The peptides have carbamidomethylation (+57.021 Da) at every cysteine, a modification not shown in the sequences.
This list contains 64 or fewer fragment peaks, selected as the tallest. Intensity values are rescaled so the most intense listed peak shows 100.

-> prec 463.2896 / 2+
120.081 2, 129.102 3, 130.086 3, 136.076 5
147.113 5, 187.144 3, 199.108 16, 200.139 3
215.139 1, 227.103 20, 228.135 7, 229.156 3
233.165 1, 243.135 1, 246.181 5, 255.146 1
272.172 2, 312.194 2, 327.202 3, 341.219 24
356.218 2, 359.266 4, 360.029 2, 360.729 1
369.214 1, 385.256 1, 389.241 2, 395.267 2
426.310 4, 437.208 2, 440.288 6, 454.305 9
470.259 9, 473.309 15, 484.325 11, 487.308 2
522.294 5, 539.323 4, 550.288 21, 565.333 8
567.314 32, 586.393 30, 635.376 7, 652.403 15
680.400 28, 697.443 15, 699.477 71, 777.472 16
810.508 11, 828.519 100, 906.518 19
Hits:
- PEILNLVK (confidence 99%)
Mods: none
Backbone bonds with an ion: 7 of 7
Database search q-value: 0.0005
Protein: Collagen alpha-3(VI) chain (COL6A3, P12111)
Location: 897-904
Neutral mass: 924.565 Da
Residues whose order the peaks leave open: none
Matched peaks:
120.081 2 none, 129.102 3 y1-18, 130.086 3 y1-17, 136.076 5 none
147.113 5 y1, 187.144 3 none, 199.108 16 a2, 200.139 3 int. LN-28
215.139 1 int. EI-28, 227.103 20 b2, 228.135 7 int. LN, 229.156 3 y2-17
233.165 1 none, 243.135 1 int. EI, 246.181 5 y2, 255.146 1 none
272.172 2 none, 312.194 2 a3, 327.202 3 int. NLV, 341.219 24 int. ILN
356.218 2 int. EIL, 359.266 4 y3, 360.029 2 none, 360.729 1 none
369.214 1 none, 385.256 1 none, 389.241 2 none, 395.267 2 none
426.310 4 none, 437.208 2 none, 440.288 6 int. LNLV, 454.305 9 int. ILNL
470.259 9 int. EILN, 473.309 15 y4, 484.325 11 none, 487.308 2 none
522.294 5 none, 539.323 4 a5, 550.288 21 b5-17, 565.333 8 none
567.314 32 b5, 586.393 30 y5, 635.376 7 none, 652.403 15 a6
680.400 28 b6, 697.443 15 none, 699.477 71 y6, 777.472 16 none
810.508 11 y7-18, 828.519 100 y7, 906.518 19 none

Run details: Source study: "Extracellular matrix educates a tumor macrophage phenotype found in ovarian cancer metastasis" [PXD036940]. Sample species: Homo sapiens. The study asks whether the tumor extracellular matrix directly educates tumor-associated macrophage phenotypes in ovarian cancer omental metastasis. Patient metastatic tissues were decellularized, and their ECM composition was profiled by ECM-focused proteomics; these profiles were grouped into ECM composition groups and related to disease score and immune cell counts. Monocytes were then cultured on the decellularized tissues. Experimental condition: clinical group: ovarian cancer metastasis; extract: ECM enrichment, urea solubilization, trypsin digest. The protein sample was treated with trypsin for digestion. Recorded on Q Exactive.